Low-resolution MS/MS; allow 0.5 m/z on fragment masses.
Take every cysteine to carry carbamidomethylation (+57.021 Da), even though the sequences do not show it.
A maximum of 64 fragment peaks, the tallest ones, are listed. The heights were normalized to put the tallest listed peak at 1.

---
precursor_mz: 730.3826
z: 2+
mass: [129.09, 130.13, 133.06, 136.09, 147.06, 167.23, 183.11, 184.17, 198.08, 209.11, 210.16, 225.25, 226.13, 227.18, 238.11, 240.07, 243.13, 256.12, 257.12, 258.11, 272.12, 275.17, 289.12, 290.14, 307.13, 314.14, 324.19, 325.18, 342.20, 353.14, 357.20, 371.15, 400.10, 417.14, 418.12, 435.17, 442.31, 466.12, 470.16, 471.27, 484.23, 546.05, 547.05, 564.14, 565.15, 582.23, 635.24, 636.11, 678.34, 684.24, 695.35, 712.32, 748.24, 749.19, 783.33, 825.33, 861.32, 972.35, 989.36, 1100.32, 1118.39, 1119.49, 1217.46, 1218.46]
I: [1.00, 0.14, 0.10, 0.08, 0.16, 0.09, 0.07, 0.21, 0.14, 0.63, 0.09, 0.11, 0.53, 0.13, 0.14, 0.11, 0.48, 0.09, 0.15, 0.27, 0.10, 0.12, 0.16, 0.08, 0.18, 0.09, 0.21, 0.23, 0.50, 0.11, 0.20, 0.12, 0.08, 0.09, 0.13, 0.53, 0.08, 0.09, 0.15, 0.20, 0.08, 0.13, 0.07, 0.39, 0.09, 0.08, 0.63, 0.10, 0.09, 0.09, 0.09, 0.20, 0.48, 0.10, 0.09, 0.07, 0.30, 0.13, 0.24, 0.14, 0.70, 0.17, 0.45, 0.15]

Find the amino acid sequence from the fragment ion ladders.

Neutral mass 1458.751 Da (precursor m/z 730.3826, 2+).

y-ion ladder, read starting at the C-terminus, from H2O plus a proton (19.018):
y1 147.06: +128.04 = K/Q
y2 275.17: +128.11 = K/Q
y3 435.17: +160.00 = C(+57.02)
y4 564.14: +128.97 = E
y5 635.24: +71.10 = A
y6 748.24: +113.00 = L/I
y7 861.32: +113.08 = L/I
y8 989.36: +128.04 = K/Q
y9 1118.39: +129.03 = E
y10 1217.46: +99.07 = V
Step from the last y ion to MH+: 242.30 = perhaps E + L/I, or K/Q + N (order unknown)

b-ion series, N-terminus onward, starting at 1.007 (a proton):
b2 243.13: +242.12 = perhaps E + L/I, or K/Q + N (order unknown)
b3 342.20: +99.07 = V
b4 471.27: +129.07 = E
b6 712.32: +241.05 = perhaps K/Q + L/I (order unknown)
b7 825.33: +113.01 = L/I

Reading, N- to C-terminus: [gap 242.12]VE(K/Q)LLAEC(K/Q)(K/Q) (unresolved stretches are given as masses). Leu and Ile weigh the same, so both are written L.

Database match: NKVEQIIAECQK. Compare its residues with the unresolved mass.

242.12: NK, 242.138 by calculation
Peptide mass: 1458.750 Da (calculated).

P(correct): 0.99
Annotation: [(129.09, "y1-18"), (147.06, "y1"), (225.25, "b2-18"), (226.13, "b2-17"), (243.13, "b2"), (257.12, "y2-18"), (258.11, "y2-17"), (275.17, "y2"), (314.14, "a3"), (324.19, "b3-18"), (325.18, "b3-17"), (342.20, "b3"), (417.14, "y3-18"), (418.12, "y3-17"), (435.17, "y3"), (471.27, "b4"), (564.14, "y4"), (565.15, "y4 M+1"), (582.23, "b5-17"), (635.24, "y5"), (636.11, "y5 M+1"), (695.35, "b6-17"), (712.32, "b6"), (748.24, "y6"), (749.19, "y6 M+1"), (825.33, "b7"), (861.32, "y7"), (972.35, "y8-17"), (989.36, "y8"), (1118.39, "y9"), (1119.49, "y9 M+1"), (1217.46, "y10"), (1218.46, "y10 M+1")]